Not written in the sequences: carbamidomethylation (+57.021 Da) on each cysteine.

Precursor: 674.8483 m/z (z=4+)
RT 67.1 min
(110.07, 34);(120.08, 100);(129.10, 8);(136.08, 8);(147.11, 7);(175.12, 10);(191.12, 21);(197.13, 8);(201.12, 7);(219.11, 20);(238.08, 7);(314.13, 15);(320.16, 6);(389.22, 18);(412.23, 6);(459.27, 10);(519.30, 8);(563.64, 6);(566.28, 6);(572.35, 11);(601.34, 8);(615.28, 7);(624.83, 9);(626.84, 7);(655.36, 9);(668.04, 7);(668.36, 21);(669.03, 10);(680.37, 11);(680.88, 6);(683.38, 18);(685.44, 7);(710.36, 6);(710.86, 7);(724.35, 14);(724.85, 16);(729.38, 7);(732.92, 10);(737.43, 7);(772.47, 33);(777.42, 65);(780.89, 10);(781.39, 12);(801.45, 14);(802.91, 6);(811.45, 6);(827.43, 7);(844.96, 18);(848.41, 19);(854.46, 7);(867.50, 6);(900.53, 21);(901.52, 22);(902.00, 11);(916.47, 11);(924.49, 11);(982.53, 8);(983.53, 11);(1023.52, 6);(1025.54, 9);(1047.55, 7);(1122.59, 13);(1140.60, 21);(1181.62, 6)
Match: ETVTQRPGATVPTDFATFPSSAFLR (0.90)
Mods: none; Matched intensity: 33%; Backbone bonds with an ion: 6 of 24; Taxon: Mus musculus; Precursor neutral mass: 2695.364 Da
Peak labels: imm F = 120.08 | y7 = 777.42 | b11 = 1140.60 | y7++ = 389.22 | PTD internal = 314.13 | b11-H2O = 1122.59 | y8 = 924.49 | y6 = 680.37 | y1 = 175.12 | y9 = 1025.54 | FAT internal = 320.16 | b10-H2O = 1023.52

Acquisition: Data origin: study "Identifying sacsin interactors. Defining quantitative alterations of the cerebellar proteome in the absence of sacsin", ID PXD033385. Species listed for the study: Homo sapiens and Mus musculus. Digestion was done with trypsin. Fragmentation used: HCD.